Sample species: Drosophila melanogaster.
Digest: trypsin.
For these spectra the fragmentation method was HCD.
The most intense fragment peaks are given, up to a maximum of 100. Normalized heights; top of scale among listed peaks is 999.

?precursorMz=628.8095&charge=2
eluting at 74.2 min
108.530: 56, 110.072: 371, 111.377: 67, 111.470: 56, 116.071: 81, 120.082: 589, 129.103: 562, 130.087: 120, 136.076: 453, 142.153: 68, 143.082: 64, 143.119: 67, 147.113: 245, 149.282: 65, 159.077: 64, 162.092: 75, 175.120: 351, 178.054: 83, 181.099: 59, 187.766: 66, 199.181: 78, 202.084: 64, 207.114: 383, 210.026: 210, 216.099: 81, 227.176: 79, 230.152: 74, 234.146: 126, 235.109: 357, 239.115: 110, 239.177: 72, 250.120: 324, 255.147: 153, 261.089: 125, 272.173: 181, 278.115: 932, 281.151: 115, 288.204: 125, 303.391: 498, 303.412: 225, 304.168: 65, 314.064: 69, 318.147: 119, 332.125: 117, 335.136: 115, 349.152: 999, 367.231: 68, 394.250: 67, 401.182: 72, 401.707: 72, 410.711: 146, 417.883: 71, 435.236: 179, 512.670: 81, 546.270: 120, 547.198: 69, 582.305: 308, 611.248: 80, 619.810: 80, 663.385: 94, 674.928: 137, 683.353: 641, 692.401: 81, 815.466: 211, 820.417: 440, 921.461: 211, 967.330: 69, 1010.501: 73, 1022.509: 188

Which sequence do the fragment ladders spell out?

The 2+ precursor ion, m/z 628.8095, has neutral mass 1255.604 Da.

y fragments, read from the C-terminus, starting with one water and one proton (19.018):
y1 175.120: +156.102 = R
y2 272.173: +97.053 = P
y3 435.236: +163.063 = Y
y4 582.305: +147.069 = F
y5 683.353: +101.048 = T
y6 820.417: +137.064 = H
y7 921.461: +101.044 = T
y8 1022.509: +101.048 = T
Going from the last y ion to the whole peptide (MH+): 234.10 = possibly A + Y, or F + S, or H + P (order not shown)

Result: [gap 234.10]TTHTFYPR, incomplete where a mass is shown.

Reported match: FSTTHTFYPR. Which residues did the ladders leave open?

The gap of 234.10 is FS, calculated 234.100.
Its calculated mass is 1255.599 Da, and the precursor gives 1255.604.

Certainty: 99%
Ion assignments: 110.072 imm. H, 120.082 imm. F, 136.076 imm. Y, 175.120 y1+, 207.114 a2+, 235.109 b2+, 239.115 internal TH, 255.147 y2-NH3+, 272.173 y2+, 318.147 b3-H2O+, 401.707 y6-H2O++, 410.711 y6++, 435.236 y3+, 546.270 y9-H2O++, 582.305 y4+, 619.810 p-H2O++, 683.353 y5+, 820.417 y6+, 921.461 y7+, 1022.509 y8+